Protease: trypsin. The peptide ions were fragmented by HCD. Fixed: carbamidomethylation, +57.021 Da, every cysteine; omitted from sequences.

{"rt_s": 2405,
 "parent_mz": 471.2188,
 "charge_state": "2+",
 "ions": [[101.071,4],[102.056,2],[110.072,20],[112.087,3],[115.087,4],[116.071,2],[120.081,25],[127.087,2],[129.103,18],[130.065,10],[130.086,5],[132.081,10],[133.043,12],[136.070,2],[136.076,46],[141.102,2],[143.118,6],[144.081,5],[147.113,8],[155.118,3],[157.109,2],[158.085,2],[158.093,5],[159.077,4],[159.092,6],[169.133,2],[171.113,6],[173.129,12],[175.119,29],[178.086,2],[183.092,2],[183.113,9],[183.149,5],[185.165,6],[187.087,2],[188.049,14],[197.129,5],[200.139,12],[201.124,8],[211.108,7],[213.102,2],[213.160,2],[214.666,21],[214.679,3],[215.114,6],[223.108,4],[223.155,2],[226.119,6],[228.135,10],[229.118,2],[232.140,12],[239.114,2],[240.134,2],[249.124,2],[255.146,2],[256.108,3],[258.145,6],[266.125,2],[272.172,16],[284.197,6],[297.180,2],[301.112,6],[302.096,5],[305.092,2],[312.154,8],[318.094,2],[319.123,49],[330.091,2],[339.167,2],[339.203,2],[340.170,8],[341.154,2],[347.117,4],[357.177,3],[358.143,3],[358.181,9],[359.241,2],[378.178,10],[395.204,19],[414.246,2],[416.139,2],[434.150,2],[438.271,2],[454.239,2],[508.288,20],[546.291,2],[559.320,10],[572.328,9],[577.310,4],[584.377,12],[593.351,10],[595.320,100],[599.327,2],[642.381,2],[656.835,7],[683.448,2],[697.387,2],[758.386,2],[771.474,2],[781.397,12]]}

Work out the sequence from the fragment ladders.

Precursor (2+) at m/z 471.2188: neutral mass 940.423 Da.

y ions in order from the C-terminus, measured from water plus a proton (19.018):
y1 175.119: +156.101 = R
y2 232.140: +57.021 = G
y3 395.204: +163.064 = Y
y4 508.288: +113.084 = L/I
y5 595.320: +87.032 = S
y6 781.397: +186.077 = W
Final y -> MH+: 160.03 = C(+57.02)

b series, read from the N-terminus, starting from a proton (1.007):
b2 347.117: +346.110 = a mass that would fit C(+57.02) + W
b3 434.150: +87.033 = S

The peptide assignment is CWSLYGR, for which the calculated mass is 940.423 Da. Caveat: nothing in these steps tells L from I.

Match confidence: secure, 99%
Peak labels:
112.087	R-NH3 immonium
133.043	a1
136.076	Y immonium
157.109	y1-H2O
158.093	y1-NH3
159.092	W immonium
173.129	internal SL-CO
175.119	y1
183.113	internal SL-H2O
201.124	internal SL
215.114	y2-NH3
232.140	y2
319.123	a2
347.117	b2
378.178	y3-NH3
395.204	y3
416.139	b3-H2O
434.150	b3
508.288	y4
577.310	y5-H2O
595.320	y5
781.397	y6